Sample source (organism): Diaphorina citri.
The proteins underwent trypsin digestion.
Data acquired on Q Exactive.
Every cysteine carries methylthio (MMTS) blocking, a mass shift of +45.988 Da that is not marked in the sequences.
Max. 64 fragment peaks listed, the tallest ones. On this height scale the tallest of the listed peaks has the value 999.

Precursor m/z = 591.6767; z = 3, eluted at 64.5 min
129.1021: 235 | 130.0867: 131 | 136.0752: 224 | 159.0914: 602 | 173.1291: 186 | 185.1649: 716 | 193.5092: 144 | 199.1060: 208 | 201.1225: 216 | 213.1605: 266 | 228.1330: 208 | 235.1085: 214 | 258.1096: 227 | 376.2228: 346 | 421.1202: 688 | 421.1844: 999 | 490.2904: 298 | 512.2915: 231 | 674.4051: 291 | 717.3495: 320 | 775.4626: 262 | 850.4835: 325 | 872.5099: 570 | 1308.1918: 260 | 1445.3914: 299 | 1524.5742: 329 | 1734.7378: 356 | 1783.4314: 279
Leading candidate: VLYALNLNPTLATIEK - strong
PTMs: none
Elemental formula: C82H137N19O24
Intensity explained: 35%
Backbone bonds with an ion: 6 of 15
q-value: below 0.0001
Source protein: Myosin light chain alkali (LOC103508000, A0A1S3CZ62)
Protein's organism: Diaphorina citri
Precursor neutral mass: 1772.008 Da
Order not shown by the fragments: V1-L2, A4-N8, L11-A12, T13-K16
Peak assignments: 490.2904 y4; 674.4051 y6 +LA; 775.4626 y7 +T; 872.5099 y8 +P; 213.1605 b2 +VL; 376.2228 b3 +Y; 129.1021 y1-18; 130.0867 y1-17; 185.1649 a2; 136.0752 Y immonium